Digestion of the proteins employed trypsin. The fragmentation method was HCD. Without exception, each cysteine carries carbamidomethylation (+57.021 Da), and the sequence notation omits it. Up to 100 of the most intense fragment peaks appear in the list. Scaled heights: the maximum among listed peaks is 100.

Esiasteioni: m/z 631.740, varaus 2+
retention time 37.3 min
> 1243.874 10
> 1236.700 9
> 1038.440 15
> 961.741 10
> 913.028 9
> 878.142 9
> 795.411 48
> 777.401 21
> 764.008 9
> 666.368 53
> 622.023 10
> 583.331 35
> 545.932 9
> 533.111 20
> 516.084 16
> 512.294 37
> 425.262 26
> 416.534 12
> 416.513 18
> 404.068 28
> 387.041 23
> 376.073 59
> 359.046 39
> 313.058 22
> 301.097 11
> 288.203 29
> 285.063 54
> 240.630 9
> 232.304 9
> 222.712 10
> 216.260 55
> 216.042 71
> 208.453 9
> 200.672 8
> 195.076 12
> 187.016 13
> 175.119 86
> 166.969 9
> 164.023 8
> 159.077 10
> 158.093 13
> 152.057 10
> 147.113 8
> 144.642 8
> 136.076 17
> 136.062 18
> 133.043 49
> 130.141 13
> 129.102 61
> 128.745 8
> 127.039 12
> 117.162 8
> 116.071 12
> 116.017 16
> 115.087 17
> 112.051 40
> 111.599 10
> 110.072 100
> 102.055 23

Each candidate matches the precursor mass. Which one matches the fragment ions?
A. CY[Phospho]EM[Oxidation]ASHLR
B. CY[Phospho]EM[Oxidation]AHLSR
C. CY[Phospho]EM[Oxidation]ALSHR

The answer is A, CY[Phospho]EM[Oxidation]ASHLR.

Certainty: 99%
Ion assignments: immonium H at 110.072; y1 at 175.119; immonium Y(ph) at 216.042; a2 at 376.073; y6-CH4SO at 666.368; a1 at 133.043; y7-CH4SO at 795.411; y4 at 512.294; y5 at 583.331; y2 at 288.203; b2 at 404.068; y3 at 425.262; immonium E at 102.055; b3 at 533.111; immonium Y at 136.076; y8-CH4SO at 1038.440; y1-NH3 at 158.093